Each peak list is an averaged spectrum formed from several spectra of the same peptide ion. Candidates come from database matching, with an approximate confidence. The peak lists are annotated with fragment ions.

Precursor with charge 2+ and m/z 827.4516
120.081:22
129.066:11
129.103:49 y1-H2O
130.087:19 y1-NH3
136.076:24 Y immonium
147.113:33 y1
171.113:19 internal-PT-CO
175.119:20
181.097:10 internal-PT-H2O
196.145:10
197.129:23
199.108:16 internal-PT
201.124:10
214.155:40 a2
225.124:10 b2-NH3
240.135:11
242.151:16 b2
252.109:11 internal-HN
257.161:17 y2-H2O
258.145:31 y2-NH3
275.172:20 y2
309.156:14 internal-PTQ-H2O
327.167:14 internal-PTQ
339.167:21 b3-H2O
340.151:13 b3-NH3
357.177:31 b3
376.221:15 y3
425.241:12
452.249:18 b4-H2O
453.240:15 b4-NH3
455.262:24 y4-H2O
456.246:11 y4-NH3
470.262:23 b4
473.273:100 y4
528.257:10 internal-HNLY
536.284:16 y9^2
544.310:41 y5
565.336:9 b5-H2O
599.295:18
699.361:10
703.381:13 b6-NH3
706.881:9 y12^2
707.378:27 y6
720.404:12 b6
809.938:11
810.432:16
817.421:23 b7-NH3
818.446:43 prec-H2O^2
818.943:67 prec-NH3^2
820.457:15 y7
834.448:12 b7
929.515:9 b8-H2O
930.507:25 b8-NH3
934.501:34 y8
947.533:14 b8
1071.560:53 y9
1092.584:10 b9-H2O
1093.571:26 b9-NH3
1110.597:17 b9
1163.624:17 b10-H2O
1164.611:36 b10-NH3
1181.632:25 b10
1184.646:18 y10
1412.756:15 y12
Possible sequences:
  QIDLLHNLYAPTQK (0.99)
PTMs: none
Bond coverage: 12 of 13
Source protein: Citrate lyase subunit beta (citE, P0A9I1)
Location: 236-249
Taxon: Escherichia coli

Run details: The sample derives from Escherichia coli. Fragmented using HCD.